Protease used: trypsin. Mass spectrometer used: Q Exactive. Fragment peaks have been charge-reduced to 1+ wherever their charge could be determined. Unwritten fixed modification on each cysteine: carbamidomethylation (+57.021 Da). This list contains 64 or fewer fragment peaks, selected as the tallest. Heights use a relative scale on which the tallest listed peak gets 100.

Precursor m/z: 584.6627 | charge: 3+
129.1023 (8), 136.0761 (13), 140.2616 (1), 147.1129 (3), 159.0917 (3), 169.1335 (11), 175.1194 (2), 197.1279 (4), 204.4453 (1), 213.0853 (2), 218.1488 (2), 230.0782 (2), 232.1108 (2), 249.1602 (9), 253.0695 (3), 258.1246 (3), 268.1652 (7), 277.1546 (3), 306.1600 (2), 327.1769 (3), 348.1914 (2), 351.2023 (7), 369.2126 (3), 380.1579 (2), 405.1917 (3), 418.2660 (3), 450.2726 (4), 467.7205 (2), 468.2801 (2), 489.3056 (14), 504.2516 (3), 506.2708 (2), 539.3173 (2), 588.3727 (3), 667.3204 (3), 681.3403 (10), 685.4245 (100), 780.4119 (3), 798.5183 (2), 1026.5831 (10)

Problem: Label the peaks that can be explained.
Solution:
| m/z | ion |
|---|---|
| 685.4245 | y7 |
| 489.3056 | y5 |
| 136.0761 | Y immonium |
| 169.1335 | int(PV-CO) |
| 681.3403 | b5 |
| 249.1602 | a2 |
| 129.1023 | y1-H2O |
| 268.1652 | int(PVA) |
| 197.1279 | int(PV) |
| 369.2126 | int(PVAT) |
| 588.3727 | y6 |
| 277.1546 | b2 |
| 159.0917 | W immonium |
| 405.1917 | int(AWF) |
| 780.4119 | b6 |
| 258.1246 | int(AW) |
| 147.1129 | y1 |
| 418.2660 | y4 |
| 468.2801 | int(PVATV) |
| 348.1914 | b3 |
| 539.3173 | int(PVATVA) |
| 218.1488 | y2 |

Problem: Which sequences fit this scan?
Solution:
* IYAWFVSSIPVATVAK	almost certain, 99%

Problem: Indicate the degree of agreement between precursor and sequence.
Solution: +0.3 ppm, based on a calculated m/z of 584.6625.

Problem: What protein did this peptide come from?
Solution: Protein HTATIP2 (NEMVEDRAFT_v1g244837, A7SF50), residues 196 to 211.

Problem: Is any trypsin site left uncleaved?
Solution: No missed cleavages.

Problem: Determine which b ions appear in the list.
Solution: b2, b3, b5 and b6.